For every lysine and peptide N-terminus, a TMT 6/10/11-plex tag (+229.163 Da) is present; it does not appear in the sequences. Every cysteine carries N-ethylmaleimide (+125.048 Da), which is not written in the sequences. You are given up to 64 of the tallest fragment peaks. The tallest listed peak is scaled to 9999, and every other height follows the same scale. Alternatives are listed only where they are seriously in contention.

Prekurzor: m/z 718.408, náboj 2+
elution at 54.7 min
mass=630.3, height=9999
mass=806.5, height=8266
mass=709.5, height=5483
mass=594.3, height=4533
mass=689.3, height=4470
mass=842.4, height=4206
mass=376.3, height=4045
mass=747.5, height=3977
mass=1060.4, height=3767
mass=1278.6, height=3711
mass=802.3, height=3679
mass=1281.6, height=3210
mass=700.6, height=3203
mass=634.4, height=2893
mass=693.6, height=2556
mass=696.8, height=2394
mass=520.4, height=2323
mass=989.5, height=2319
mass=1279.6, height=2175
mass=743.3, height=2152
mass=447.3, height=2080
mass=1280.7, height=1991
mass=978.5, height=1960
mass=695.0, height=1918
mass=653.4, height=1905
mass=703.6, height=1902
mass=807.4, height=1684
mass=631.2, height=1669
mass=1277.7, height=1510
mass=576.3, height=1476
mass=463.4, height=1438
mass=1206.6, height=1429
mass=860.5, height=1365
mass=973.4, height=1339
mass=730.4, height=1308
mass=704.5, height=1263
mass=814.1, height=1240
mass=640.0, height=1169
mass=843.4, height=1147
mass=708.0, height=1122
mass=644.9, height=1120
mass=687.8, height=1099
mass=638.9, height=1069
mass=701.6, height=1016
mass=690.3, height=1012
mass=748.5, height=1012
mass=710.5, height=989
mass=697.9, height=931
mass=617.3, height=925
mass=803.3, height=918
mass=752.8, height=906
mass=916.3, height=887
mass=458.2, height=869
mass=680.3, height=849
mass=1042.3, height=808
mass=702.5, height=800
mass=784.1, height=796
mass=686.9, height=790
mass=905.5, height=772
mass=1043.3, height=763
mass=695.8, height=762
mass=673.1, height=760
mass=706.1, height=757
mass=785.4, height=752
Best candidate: CGDLVFAK 99%
PTMs: only the fixed ones | Calculated monoisotopic mass: 1434.7947 Da | Cleavages seen: 6 of 7 | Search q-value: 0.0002 | Organism: Mus musculus
Fragment matches: y1 (376.3); y2 (447.3); b1 (458.2); y3-H2O (576.3); y3 (594.3); b3 (630.3); b3 iso1 (631.2); y4 (693.6); precursor-H2O 2+ (709.5); b4 (743.3); y5 (806.5); y5 iso1 (807.4); b5 (842.4); b5 iso1 (843.4); y7 (978.5); b6 (989.5); b7 (1060.4)

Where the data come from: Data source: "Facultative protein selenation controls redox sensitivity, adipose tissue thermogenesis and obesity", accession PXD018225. Species: Mus musculus. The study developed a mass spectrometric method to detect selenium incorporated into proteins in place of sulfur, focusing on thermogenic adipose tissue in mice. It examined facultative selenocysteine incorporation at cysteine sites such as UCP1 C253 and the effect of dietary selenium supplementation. Digestion: trypsin. Mass spectrometer LTQ Orbitrap Velos, fragmentation CID. The fragment scans are low resolution (about ±0.5 m/z).